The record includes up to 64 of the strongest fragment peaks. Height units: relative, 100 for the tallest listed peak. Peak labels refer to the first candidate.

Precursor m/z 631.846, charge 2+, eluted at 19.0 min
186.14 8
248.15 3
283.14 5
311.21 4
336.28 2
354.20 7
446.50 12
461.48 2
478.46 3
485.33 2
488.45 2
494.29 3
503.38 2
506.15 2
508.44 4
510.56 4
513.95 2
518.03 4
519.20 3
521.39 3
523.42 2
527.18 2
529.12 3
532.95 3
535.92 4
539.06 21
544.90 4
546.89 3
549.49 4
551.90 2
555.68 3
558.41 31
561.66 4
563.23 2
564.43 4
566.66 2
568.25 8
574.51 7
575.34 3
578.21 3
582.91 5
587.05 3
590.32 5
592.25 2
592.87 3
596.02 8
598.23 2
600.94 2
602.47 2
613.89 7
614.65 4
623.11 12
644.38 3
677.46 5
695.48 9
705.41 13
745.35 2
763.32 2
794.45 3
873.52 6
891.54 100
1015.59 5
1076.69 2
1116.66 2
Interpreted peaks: 248.15 y2 | 354.20 b4-H2O | 446.50 y9²⁺ | 539.06 y11²⁺ | 558.41 y6 | 623.11 parent-H2O²⁺ | 695.48 y7 | 705.41 b7 | 794.45 y8 | 873.52 y9-H2O | 891.54 y9 | 1015.59 b11 | 1076.69 y11 | 1116.66 b12
Best match: ADGKPVHPGGVTK (prob. 0.99)
Elemental formula: C55H91N17O17
Calculated monoisotopic mass: 1261.6779 Da
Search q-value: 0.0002
Observed mass: 1261.677 Da
Residues whose order the peaks leave open: A1-D2, G3-K4, P8-V11

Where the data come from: Recorded for this sample: run type: fraction series; organism: Candidatus Nanohaloarchaeum antarcticus with Halorubrum lacusprofundi (enrichment co-culture); material: cells (whole cell protein extract); extract: SDS-PAGE gel slice, in-gel trypsin digest; fraction: gel slice 95-175 kDa. Digested with trypsin. These spectra were measured on Orbitrap Fusion Lumos. Fragment tolerance: 0.5 m/z.